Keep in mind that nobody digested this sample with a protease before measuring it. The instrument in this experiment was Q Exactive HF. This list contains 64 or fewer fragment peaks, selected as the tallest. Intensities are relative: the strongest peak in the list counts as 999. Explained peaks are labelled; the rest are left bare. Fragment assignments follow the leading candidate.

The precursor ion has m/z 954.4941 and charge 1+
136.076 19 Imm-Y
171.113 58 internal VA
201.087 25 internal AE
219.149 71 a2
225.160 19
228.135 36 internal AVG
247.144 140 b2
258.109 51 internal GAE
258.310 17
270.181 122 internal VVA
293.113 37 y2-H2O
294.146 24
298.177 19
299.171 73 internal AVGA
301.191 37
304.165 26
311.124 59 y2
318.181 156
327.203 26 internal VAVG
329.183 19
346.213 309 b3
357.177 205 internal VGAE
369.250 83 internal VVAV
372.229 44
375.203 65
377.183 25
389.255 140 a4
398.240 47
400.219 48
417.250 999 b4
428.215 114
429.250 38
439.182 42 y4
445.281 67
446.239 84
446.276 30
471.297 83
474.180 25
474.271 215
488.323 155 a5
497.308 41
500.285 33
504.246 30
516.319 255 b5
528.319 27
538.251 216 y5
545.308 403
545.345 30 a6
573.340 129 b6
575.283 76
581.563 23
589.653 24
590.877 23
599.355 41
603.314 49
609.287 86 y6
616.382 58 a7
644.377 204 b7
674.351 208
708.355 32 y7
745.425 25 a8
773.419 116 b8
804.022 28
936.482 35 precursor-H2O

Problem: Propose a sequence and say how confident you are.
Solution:
1. FVVAVGAEY [0.99]

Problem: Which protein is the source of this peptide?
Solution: NADH dehydrogenase [ubiquinone] 1 beta subcomplex subunit 3 (NDUFB3, O43676, Homo sapiens), residues 78 to 86.